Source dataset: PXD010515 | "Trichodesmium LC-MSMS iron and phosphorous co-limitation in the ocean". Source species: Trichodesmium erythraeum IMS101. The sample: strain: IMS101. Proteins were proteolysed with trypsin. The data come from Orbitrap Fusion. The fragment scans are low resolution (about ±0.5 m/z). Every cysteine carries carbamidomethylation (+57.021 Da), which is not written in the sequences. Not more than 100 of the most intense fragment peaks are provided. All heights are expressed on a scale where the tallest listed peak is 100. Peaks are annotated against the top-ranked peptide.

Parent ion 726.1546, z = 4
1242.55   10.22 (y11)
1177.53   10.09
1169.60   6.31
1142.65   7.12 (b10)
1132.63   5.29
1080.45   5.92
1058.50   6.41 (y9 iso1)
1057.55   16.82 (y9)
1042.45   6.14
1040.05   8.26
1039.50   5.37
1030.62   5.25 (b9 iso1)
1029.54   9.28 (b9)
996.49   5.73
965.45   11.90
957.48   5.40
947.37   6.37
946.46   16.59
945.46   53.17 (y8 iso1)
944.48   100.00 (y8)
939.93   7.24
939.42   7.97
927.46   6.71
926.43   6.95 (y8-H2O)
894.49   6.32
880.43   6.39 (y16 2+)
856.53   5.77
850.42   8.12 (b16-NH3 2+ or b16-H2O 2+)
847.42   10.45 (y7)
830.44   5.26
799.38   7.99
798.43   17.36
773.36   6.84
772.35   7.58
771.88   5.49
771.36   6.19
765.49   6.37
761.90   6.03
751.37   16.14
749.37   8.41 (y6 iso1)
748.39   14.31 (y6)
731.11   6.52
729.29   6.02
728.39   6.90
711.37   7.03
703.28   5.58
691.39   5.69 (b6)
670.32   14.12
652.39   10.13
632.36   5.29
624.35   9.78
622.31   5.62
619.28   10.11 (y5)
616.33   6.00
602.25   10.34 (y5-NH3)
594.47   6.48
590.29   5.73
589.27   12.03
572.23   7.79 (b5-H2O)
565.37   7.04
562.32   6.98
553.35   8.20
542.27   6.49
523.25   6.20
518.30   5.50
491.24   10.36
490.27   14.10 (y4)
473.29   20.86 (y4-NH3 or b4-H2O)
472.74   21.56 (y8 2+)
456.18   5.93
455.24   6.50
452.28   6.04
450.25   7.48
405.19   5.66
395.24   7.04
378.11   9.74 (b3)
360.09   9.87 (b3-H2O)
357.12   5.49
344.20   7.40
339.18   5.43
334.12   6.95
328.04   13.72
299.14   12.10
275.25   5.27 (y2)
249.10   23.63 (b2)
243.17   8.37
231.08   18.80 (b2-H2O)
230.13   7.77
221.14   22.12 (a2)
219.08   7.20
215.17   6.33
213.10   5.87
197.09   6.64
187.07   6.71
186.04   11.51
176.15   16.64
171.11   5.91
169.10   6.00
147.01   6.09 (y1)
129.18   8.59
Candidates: {"FTELVTKPLIAFGELGQIPVEESQKK": "near certain"}
Mods: none | Molecular formula: C134H217N31O40 | Calculated mass: 2900.5899 Da | Mass error: -0.2 ppm | Explained intensity: 45% | Species: Trichodesmium erythraeum | Observed mass: 2900.589 Da | Order not shown by the fragments: F1-T2, L4-T6, K7-L9, A11-L15, G16-Q17, S23-Q24